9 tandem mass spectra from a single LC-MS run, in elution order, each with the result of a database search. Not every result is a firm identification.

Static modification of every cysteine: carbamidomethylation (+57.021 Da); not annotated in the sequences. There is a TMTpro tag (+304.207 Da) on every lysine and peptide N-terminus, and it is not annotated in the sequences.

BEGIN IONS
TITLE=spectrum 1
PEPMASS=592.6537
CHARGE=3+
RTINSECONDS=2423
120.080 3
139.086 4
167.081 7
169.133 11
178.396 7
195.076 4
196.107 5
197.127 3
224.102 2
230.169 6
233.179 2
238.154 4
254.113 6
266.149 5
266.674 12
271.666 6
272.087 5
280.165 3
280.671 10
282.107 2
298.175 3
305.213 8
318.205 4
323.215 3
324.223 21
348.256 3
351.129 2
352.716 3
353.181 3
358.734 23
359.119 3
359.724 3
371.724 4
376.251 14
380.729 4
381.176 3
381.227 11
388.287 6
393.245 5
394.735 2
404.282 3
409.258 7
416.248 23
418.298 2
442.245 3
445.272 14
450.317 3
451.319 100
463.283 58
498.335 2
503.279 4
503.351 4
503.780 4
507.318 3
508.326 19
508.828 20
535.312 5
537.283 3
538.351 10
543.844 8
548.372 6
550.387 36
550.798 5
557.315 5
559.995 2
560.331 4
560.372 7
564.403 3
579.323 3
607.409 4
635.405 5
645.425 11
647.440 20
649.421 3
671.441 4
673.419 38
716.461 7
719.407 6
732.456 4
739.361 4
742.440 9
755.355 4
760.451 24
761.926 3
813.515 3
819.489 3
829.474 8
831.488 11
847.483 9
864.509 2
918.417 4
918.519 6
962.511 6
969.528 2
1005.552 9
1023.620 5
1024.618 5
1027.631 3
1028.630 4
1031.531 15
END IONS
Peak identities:
y1	451.319
y2	550.387
y3	647.440
y3²⁺	324.223
b1	376.251
b2	463.283
b3	560.331
b4	673.419
b5	760.451
b6	847.483
b7	962.511
y4-H3PO4	716.461
y4-H3PO4²⁺	358.734
y5-H3PO4	831.488
y5-H3PO4²⁺	416.248
y6-H3PO4	918.519
y7-H3PO4	1005.552
y7-H3PO4²⁺	503.279
b2-H2O	445.272
b5-H2O	742.440
b6-H2O	829.474
b8-H3PO4	1031.531
a1	348.256
a4	645.425
a5	732.456
a6	819.489
precursor-H3PO4³⁺	559.995
PV-CO internal	169.133
PV internal	197.127
SPL-H2O internal	280.165
SPL internal	298.175
whole tag	305.213
y7-H3PO4²⁺+i	503.780
Peptide call: ASPLSSDS(ph)PVK (confidence 99%)
Precursor mass error: +1.7 ppm | Bonds covered: 10 of 10 | Taxon: Homo sapiens

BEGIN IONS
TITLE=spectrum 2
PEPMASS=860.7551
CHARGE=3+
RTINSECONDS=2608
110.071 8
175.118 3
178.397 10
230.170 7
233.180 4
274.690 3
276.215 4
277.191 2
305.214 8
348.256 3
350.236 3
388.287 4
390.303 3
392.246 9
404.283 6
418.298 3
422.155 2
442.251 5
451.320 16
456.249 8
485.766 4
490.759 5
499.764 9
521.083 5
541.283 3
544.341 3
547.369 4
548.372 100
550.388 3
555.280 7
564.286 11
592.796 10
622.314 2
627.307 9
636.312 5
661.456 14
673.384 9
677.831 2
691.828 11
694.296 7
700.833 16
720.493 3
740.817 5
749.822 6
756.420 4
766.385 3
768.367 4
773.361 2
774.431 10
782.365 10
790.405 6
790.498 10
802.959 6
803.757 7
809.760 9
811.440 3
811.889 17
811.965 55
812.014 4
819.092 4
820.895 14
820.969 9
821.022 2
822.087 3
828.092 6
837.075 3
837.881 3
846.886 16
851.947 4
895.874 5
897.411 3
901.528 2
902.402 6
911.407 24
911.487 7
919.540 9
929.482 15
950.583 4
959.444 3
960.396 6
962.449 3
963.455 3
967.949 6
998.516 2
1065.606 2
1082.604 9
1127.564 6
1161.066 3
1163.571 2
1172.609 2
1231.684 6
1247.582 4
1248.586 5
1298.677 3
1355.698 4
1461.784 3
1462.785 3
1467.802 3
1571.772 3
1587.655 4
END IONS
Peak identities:
y1	451.320
y2	548.372
y2²⁺	274.690
y3	661.456
y4	790.498
y5	919.540
y6	1082.604
y8	1298.677
y9	1355.698
y11	1571.772
b1	404.283
b11²⁺	749.822
b13²⁺	895.874
b14²⁺	960.396
y5-H2O	901.528
b3-H3PO4	544.341
b4-H3PO4	673.384
b5-H3PO4	774.431
b6-H3PO4	911.487
b6-H3PO4²⁺	456.249
b7-H3PO4	998.516
b7-H3PO4²⁺	499.764
b8-H3PO4	1127.564
b8-H3PO4²⁺	564.286
b9-H3PO4²⁺	592.796
b10-H3PO4²⁺	636.312
b11-H3PO4²⁺	700.833
b11-H2O²⁺	740.817
b12-H3PO4²⁺	782.365
b13-H3PO4²⁺	846.886
b14-H3PO4²⁺	911.407
b15-H3PO4²⁺	967.949
precursor-H3PO4³⁺	828.092
EYE internal	422.155
immonium H	110.071
whole tag	305.214
Peptide call: VAS(ph)ETHSEGSEYEELPK (confidence 75%) / VASET(ph)HSEGSEYEELPK (confidence 15%)
These differ only in where the modification sits.
Taxon: Homo sapiens

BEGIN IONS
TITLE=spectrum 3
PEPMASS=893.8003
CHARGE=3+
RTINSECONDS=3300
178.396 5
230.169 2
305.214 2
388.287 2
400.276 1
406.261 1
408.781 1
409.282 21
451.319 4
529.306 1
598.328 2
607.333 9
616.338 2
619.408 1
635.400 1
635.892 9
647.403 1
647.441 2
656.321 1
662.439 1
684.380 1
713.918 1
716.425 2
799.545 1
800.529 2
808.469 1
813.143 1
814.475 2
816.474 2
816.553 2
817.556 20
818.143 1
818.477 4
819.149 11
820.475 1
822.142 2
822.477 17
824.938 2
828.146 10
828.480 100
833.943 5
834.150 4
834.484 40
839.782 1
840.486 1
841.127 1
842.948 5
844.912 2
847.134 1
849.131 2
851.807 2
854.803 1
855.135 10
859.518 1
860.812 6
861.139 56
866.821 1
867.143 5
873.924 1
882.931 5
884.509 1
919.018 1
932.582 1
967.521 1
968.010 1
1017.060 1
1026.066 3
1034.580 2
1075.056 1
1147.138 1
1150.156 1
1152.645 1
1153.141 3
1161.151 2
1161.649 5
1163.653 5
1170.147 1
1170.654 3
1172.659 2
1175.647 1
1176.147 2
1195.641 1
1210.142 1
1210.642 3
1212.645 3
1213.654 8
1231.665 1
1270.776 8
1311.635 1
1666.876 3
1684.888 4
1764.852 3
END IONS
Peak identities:
y1	451.319
y4	817.556
y4²⁺	409.282
y5	932.582
y8	1270.776
y8²⁺	635.892
b1	406.261
b3	647.403
y4-H2O	799.545
y4-NH3	800.529
y10-H3PO4²⁺	713.918
y12-H3PO4²⁺	820.475
y13-H3PO4²⁺	884.509
y14-H3PO4²⁺	968.010
b4-H3PO4	716.425
b7-H3PO4²⁺	529.306
b9-H3PO4	1311.635
b9-H3PO4²⁺	656.321
b13-H3PO4	1764.852
b13-H3PO4²⁺	882.931
a3	619.408
precursor-H3PO4³⁺	861.139
whole tag	305.214
Peptide call: TQLS(ph)QGRSS(ph)PQLDPLRK (confidence 85%) / TQLS(ph)QGRS(ph)SPQLDPLRK (confidence 15%)
These differ only in where the modification sits.
Precursor mass error: -0.5 ppm | Bonds covered: 6 of 16 | Taxon: Homo sapiens

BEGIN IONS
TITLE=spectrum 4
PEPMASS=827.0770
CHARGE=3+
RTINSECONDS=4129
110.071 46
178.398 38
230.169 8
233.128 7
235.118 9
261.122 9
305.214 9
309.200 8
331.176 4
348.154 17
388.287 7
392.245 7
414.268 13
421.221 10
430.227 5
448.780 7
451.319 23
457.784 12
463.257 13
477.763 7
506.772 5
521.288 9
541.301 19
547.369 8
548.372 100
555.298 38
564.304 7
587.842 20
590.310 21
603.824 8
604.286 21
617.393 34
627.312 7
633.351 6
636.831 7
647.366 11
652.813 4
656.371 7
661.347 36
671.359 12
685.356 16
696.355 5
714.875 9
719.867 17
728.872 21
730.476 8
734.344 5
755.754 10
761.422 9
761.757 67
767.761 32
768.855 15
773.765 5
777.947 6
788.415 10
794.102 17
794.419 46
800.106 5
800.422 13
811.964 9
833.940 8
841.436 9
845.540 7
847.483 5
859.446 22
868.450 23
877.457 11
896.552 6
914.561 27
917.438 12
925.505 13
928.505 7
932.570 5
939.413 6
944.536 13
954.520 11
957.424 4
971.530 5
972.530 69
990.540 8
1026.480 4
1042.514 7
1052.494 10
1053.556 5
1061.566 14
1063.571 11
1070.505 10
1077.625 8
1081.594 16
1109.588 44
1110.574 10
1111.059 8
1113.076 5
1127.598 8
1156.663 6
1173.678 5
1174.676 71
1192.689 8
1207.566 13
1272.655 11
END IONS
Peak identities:
y1	451.319
y2	548.372
y5	925.505
y5²⁺	463.257
y6²⁺	506.772
y8	1272.655
y8²⁺	636.831
b1	392.245
b2	521.288
b6	957.424
b7	1070.505
b8	1207.566
b8²⁺	604.286
b9²⁺	652.813
b10²⁺	734.344
y3-H3PO4	617.393
y3-H3PO4²⁺	309.200
y4-H3PO4	730.476
y5-H3PO4²⁺	414.268
y6-H3PO4	914.561
y6-H3PO4²⁺	457.784
y7-H3PO4	1077.625
y8-H3PO4	1174.676
y8-H3PO4²⁺	587.842
y9-H3PO4²⁺	656.371
y9-H2O²⁺	696.355
y12-H3PO4²⁺	811.964
y13-H3PO4²⁺	847.483
b3-H3PO4	590.310
b4-H3PO4	661.347
b6-H3PO4	859.446
b6-H2O	939.413
b7-H3PO4	972.530
b7-H2O	1052.494
b8-H3PO4	1109.588
b8-H3PO4²⁺	555.298
b9-H3PO4²⁺	603.824
b10-H3PO4²⁺	685.356
b11-H3PO4²⁺	728.872
b11-H2O²⁺	768.855
b13-H3PO4²⁺	833.940
b14-H3PO4²⁺	917.438
a7	1042.514
precursor-H3PO4³⁺	794.419
PY-CO internal	233.128
HP internal	235.118
PY internal	261.122
PYS internal	348.154
immonium H	110.071
whole tag	305.214
Peptide call: SES(ph)APTLHPYSPLS(ph)PK (confidence 99%)
Precursor mass error: -0.1 ppm | Bonds covered: 10 of 15 | Taxon: Homo sapiens

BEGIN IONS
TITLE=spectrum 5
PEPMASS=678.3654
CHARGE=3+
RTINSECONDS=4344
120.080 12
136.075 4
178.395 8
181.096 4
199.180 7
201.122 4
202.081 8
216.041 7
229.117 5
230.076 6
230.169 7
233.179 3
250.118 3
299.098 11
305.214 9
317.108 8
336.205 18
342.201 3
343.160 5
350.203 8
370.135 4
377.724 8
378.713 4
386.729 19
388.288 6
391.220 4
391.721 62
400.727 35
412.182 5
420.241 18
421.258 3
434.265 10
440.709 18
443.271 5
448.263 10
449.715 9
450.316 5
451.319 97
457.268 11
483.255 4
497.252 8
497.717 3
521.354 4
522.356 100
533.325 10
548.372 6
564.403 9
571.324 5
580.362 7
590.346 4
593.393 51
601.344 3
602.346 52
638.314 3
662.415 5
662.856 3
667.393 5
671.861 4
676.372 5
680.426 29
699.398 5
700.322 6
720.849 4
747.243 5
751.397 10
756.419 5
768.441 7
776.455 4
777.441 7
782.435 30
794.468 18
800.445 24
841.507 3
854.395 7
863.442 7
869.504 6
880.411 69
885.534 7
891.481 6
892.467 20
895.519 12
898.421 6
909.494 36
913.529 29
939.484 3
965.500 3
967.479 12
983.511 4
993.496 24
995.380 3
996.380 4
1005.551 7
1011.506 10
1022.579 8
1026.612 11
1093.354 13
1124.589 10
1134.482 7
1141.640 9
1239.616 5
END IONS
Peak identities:
y1	451.319
y2	522.356
y3	593.393
y4	680.426
y5	794.468
y6	909.494
y7	1022.579
b1	420.241
b2	533.325
b3	700.322
b5	898.421
b6	1011.506
b7	1124.589
b8	1239.616
y4-H2O	662.415
y5-H2O	776.455
y5-NH3	777.441
y6-H2O	891.481
y6-NH3	892.467
y7-NH3	1005.551
b3-H3PO4	602.346
b4-H3PO4	699.398
b5-H3PO4	800.445
b5-H2O	880.411
b6-H3PO4	913.529
b6-H2O	993.496
b7-H3PO4	1026.612
b8-H3PO4	1141.640
a6	983.511
ID-CO internal	201.122
NS internal	202.081
ID internal	229.117
DN internal	230.076
DNS-H2O internal	299.098
DNS internal	317.108
LID internal	342.201
IDN internal	343.160
whole tag	305.214
Peptide call: DLS(ph)PTLIDNSAAK (confidence 99%)
Precursor mass error: +0.2 ppm | Bonds covered: 11 of 12 | Taxon: Homo sapiens

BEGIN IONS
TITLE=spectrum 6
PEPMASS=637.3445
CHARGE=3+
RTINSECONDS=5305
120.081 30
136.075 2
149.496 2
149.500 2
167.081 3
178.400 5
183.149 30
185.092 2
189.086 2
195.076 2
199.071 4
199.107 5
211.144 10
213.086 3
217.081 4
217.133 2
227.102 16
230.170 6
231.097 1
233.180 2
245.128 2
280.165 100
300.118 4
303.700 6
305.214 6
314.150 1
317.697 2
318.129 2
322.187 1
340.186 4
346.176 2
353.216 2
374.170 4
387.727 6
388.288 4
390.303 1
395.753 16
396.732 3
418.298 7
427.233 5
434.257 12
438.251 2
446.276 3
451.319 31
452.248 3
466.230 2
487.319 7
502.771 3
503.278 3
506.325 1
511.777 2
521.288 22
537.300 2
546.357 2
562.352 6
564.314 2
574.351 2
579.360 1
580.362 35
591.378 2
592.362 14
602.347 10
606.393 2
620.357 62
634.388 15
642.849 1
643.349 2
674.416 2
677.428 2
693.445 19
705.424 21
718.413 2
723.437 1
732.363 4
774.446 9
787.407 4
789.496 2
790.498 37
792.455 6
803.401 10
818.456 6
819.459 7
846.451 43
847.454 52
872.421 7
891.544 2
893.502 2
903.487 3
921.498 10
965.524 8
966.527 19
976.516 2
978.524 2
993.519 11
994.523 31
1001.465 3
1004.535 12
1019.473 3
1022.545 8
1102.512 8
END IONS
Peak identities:
y1	451.319
y2	580.362
y3	693.445
y4	790.498
y4²⁺	395.753
y5	891.544
y5²⁺	446.276
b1	418.298
b3	732.363
b4	803.401
b6	1019.473
y2-H2O	562.352
b2-H3PO4	487.319
b3-H3PO4	634.388
b4-H3PO4	705.424
b5-H3PO4	792.455
b5-H2O	872.421
b6-H3PO4	921.498
b6-H2O	1001.465
b7-H3PO4	1022.545
b7-H2O	1102.512
a1	390.303
SET-H2O internal	300.118
SET internal	318.129
PLE internal	340.186
immonium F	120.081
whole tag	305.214
Peptide call: LS(ph)FASETPLEK (confidence 99%)
Precursor mass error: +1.1 ppm | Bonds covered: 8 of 10 | Taxon: Homo sapiens

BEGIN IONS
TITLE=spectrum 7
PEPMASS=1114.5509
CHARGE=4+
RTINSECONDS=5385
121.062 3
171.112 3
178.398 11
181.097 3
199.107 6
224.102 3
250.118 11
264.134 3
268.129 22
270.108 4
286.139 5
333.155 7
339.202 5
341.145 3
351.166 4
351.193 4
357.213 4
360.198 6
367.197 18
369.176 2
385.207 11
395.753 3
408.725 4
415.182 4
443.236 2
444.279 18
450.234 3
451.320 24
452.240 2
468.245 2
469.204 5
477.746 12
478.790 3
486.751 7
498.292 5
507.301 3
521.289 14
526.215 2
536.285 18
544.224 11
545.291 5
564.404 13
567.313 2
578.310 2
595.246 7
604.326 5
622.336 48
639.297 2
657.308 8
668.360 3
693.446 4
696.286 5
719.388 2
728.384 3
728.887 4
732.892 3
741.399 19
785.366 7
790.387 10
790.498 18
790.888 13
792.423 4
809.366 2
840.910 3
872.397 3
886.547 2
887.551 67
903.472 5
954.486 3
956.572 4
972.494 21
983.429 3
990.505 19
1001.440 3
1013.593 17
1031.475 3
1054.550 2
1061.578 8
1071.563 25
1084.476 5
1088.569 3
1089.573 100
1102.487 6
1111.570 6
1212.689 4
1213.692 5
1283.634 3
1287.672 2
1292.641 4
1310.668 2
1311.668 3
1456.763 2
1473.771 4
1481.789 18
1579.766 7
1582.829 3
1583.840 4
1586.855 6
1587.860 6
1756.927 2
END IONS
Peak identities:
y1	451.320
y2	564.404
y3	693.446
y4	790.498
y4²⁺	395.753
y5	887.551
y5²⁺	444.279
y6	1054.550
y7	1111.570
y9	1310.668
y12	1579.766
y12²⁺	790.387
y13²⁺	840.910
b2	521.289
b3	622.336
b4	719.388
b6	903.472
b7	990.505
b8	1089.573
b10	1287.672
b12	1473.771
b13	1586.855
y6-H3PO4	956.572
y6-H3PO4²⁺	478.790
y7-H3PO4	1013.593
y7-H3PO4²⁺	507.301
y9-H3PO4	1212.689
y12-H3PO4	1481.789
y12-H3PO4²⁺	741.399
y13-H3PO4	1582.829
b3-H2O	604.326
b7-H2O	972.494
b8-H2O	1071.563
b15-H2O	1756.927
a8	1061.578
TP-CO internal	171.112
TP-H2O internal	181.097
TP internal	199.107
PTS-H2O internal	268.129
PGD internal	270.108
PTS internal	286.139
PGDA internal	341.145
PPSS internal	369.176
SVPT internal	385.207
PSTE internal	415.182
PPSSV internal	468.245
PGDAQ internal	469.204
PTSVI internal	498.292
PSTEE internal	544.224
PSTEEI internal	657.308
y12²⁺+i	790.888
y9-H3PO4+i	1213.692
y9+i	1311.668
y13-H3PO4+i	1583.840
b13+i	1587.860
Peptide call: TDTPPSSVPTSVISTPSTEEIQSETPGDAQGS(ph)PPELK (confidence 99%)
Precursor mass error: -0.4 ppm | Bonds covered: 19 of 36 | Taxon: Homo sapiens

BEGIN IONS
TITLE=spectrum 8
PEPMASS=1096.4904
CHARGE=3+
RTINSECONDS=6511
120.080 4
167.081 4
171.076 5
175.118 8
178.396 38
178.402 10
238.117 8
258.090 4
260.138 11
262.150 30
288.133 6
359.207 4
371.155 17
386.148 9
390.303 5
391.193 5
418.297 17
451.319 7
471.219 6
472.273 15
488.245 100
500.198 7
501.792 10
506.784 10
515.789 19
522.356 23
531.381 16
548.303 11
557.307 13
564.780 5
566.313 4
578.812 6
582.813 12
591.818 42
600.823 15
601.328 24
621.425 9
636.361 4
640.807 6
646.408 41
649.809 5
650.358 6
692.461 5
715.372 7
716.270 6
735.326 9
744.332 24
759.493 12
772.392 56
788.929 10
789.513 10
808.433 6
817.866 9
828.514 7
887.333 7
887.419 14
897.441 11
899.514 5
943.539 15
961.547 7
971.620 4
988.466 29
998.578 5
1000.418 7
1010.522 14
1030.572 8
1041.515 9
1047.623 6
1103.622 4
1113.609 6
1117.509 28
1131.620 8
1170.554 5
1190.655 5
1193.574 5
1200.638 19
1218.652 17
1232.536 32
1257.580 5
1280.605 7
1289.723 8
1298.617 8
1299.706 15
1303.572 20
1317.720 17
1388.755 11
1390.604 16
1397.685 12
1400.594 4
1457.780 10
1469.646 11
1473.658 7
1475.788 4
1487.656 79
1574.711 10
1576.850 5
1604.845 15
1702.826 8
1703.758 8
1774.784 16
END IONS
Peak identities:
y1	175.118
y2	262.150
y3	391.193
y4	488.245
y5	601.328
y6	715.372
y7	772.392
y8	887.419
y9	988.466
y10	1117.509
y11	1232.536
y12	1303.572
y13	1390.604
y14	1487.656
y14²⁺	744.332
y15²⁺	817.866
b1	418.297
b2	531.381
b3	646.408
b4	759.493
b6	1041.515
y4-NH3	471.219
y14-H2O	1469.646
y14-H2O²⁺	735.326
y16-H3PO4	1703.758
y17-H3PO4	1774.784
b5-H3PO4	828.514
b6-H3PO4	943.539
b7-H3PO4	1030.572
b8-H3PO4	1131.620
b9-H3PO4	1218.652
b9-H2O	1298.617
b10-H3PO4	1317.720
b10-H2O	1397.685
b11-H3PO4	1388.755
b13-H3PO4	1702.826
a1	390.303
PSAD internal	371.155
PSADE internal	500.198
immonium F	120.080
Peptide call: LLDLS(ph)DSTSVAS(ph)FPSADETDGNLPESR (confidence 95%)
Precursor mass error: +0.1 ppm | Bonds covered: 20 of 26 | Taxon: Homo sapiens

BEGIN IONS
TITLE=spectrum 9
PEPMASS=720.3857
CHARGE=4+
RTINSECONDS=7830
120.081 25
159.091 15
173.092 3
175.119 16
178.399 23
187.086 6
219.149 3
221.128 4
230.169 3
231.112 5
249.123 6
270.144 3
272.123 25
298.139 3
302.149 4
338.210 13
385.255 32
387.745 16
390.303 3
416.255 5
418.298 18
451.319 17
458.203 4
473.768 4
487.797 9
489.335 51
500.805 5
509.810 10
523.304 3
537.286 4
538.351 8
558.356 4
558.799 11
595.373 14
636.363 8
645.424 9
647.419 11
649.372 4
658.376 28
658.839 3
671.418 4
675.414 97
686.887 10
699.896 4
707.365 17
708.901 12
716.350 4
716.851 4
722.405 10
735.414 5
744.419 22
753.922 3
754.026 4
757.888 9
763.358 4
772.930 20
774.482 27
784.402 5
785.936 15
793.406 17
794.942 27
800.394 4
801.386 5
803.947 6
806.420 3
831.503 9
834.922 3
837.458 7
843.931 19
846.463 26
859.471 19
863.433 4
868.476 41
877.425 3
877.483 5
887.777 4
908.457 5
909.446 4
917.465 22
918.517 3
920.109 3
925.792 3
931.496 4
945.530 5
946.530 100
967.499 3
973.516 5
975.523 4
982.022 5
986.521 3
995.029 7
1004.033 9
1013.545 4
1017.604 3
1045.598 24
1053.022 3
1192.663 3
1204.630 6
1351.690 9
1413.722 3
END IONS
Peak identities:
y1	175.119
y3	385.255
y7	863.433
y9²⁺	558.799
y11²⁺	658.839
y12	1413.722
y12²⁺	707.365
y13²⁺	757.888
y14²⁺	793.406
y15²⁺	843.931
y16²⁺	917.465
y19²⁺	1053.022
b1	418.298
b2	489.335
b3	675.414
b4	774.482
b5	831.503
b6	946.530
b7	1045.598
b8	1192.663
y9-H3PO4²⁺	509.810
y12-H3PO4²⁺	658.376
y13-H3PO4²⁺	708.901
y14-H3PO4²⁺	744.419
y14-H2O²⁺	784.402
y15-H3PO4²⁺	794.942
y15-H2O²⁺	834.922
y16-H3PO4²⁺	868.476
y16-H2O²⁺	908.457
y18-H3PO4²⁺	975.523
y19-H3PO4²⁺	1004.033
a1	390.303
a3	647.419
a7	1017.604
TA internal	173.092
FT-CO internal	221.128
FT-H2O internal	231.112
FT internal	249.123
ATP internal	270.144
VGD internal	272.123
PAE internal	298.139
WVGD internal	458.203
immonium F	120.081
immonium W	159.091
Peptide call: LAWVGDVFTATPAEPRPLTS(ph)PLR (confidence 90%) / LAWVGDVFTATPAEPRPLT(ph)SPLR (confidence 5%)
These differ only in where the modification sits.
Precursor mass error: +0.8 ppm | Bonds covered: 16 of 22 | Taxon: Homo sapiens

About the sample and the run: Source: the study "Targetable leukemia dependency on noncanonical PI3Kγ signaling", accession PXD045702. Origin (species): Homo sapiens. Conditions of this sample: extract: phosphopeptide enrichment (Fe-NTA). The enzyme used for digestion was trypsin. The instrument was Orbitrap Fusion Lumos, and the fragmentation method was HCD.